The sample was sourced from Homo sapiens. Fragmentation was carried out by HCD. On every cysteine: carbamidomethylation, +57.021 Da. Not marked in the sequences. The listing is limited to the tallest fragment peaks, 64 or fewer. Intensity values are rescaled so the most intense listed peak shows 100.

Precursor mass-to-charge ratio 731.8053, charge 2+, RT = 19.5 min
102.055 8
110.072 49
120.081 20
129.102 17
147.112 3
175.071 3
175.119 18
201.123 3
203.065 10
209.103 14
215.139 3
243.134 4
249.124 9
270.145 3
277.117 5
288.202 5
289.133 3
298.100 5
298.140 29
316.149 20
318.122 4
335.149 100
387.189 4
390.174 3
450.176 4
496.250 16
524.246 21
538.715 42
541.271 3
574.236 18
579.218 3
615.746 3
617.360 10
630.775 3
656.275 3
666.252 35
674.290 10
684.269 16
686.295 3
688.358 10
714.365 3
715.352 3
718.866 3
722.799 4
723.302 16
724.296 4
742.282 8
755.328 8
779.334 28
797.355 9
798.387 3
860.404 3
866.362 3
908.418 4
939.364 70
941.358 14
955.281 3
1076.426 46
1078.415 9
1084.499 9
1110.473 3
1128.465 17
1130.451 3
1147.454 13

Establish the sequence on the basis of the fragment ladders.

Precursor at m/z 731.8053 and 2+, hence neutral mass 1461.596 Da.

y series (read from the C-terminus; start 19.018, water plus a proton):
y1 175.119: +156.101 = R
y2 335.149: +160.030 = C(+57.02)
y3 450.176: +115.027 = D
y4 579.218: +129.042 = E
y5 666.252: +87.034 = S
y6 779.334: +113.082 = L/I
y7 939.364: +160.030 = C(+57.02)
y8 1076.426: +137.062 = H
y9 1147.454: +71.028 = A
Interval from the last y ion to the full peptide (MH+): 315.15 = a stretch that the mass alone does not identify

Take a proton (1.007) as the start and read the b series from the N-terminus:
b2 203.065: +202.058 = maybe A + M, or D + S; order not shown
b3 316.149: +113.084 = L/I
b4 387.189: +71.040 = A
b5 524.246: +137.057 = H
b6 684.269: +160.023 = C(+57.02)
b7 797.355: +113.086 = L/I
b(n) 1128.465: +331.110 = a stretch that the mass alone does not identify
From the final b ion to the full peptide (MH+, water subtracted): 316.13 = maybe C(+57.02) + R; order not shown

Combined: {202.058}LAHCLSEDCR. These steps give only the mass of each gap. L = Leu or Ile.

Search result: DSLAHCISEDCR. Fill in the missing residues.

202.058 Da is DS, whose residues add up to 202.059.
Peptide mass: 1461.598 Da (calculated).

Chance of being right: 99%
Peak annotations: 102.055 immonium E; 110.072 immonium H; 175.071 a2; 175.119 y1; 201.123 int. SL; 203.065 b2; 209.103 int. AH; 298.140 b3-H2O; 316.149 b3; 318.122 y2-NH3; 335.149 y2; 387.189 b4; 390.174 y6^2; 450.176 y3; 496.250 a5; 524.246 b5; 538.715 y8^2; 574.236 y9^2; 579.218 y4; 630.775 y10^2; 666.252 y5; 674.290 y11^2; 684.269 b6; 722.799 prec-H2O^2; 723.302 prec-NH3^2; 779.334 y6; 797.355 b7; 939.364 y7; 1076.426 y8; 1128.465 b10; 1130.451 y9-NH3; 1147.454 y9